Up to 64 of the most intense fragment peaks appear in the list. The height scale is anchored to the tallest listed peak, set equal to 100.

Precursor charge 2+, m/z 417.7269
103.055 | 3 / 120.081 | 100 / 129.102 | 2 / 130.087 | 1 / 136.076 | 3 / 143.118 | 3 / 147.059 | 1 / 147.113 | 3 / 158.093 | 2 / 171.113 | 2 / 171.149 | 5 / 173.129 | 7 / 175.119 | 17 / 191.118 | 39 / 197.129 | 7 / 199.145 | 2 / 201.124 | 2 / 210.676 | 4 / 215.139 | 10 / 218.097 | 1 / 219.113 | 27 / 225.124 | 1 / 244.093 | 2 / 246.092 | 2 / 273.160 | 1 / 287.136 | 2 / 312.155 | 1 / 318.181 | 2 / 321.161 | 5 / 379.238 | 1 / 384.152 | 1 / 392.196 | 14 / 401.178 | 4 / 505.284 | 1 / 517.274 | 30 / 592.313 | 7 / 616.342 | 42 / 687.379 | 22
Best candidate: FAVVNER (confidence 98%)
PTMs: none; Elemental formula: C37H59N11O11; Calculated monoisotopic mass: 833.4396 Da; Share of listed intensity explained: 79%; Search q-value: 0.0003; Taxon: Bacillus subtilis; Observed mass: 833.439 Da
Assignments:
103.055 | 3 (unassigned) / 120.081 | 100 (immonium F) / 129.102 | 2 (unassigned) / 130.087 | 1 (unassigned) / 136.076 | 3 (unassigned) / 143.118 | 3 (int AV-CO) / 147.059 | 1 (unassigned) / 147.113 | 3 (unassigned) / 158.093 | 2 (y1-NH3) / 171.113 | 2 (int AV) / 171.149 | 5 (int VV-CO) / 173.129 | 7 (unassigned) / 175.119 | 17 (y1) / 191.118 | 39 (a2) / 197.129 | 7 (unassigned) / 199.145 | 2 (int VV) / 201.124 | 2 (unassigned) / 210.676 | 4 (unassigned) / 215.139 | 10 (unassigned) / 218.097 | 1 (unassigned) / 219.113 | 27 (b2) / 225.124 | 1 (unassigned) / 244.093 | 2 (int NE) / 246.092 | 2 (unassigned) / 273.160 | 1 (unassigned) / 287.136 | 2 (y2-NH3) / 312.155 | 1 (unassigned) / 318.181 | 2 (b3) / 321.161 | 5 (unassigned) / 379.238 | 1 (unassigned) / 384.152 | 1 (unassigned) / 392.196 | 14 (unassigned) / 401.178 | 4 (y3-NH3) / 505.284 | 1 (unassigned) / 517.274 | 30 (y4) / 592.313 | 7 (unassigned) / 616.342 | 42 (y5) / 687.379 | 22 (y6)

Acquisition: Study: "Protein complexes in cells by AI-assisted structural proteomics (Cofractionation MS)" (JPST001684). Taxonomy: Bacillus subtilis subsp. subtilis str. 168. Recorded for this sample: strain: 168. The digesting enzyme was trypsin. The instrument in this experiment was Q Exactive.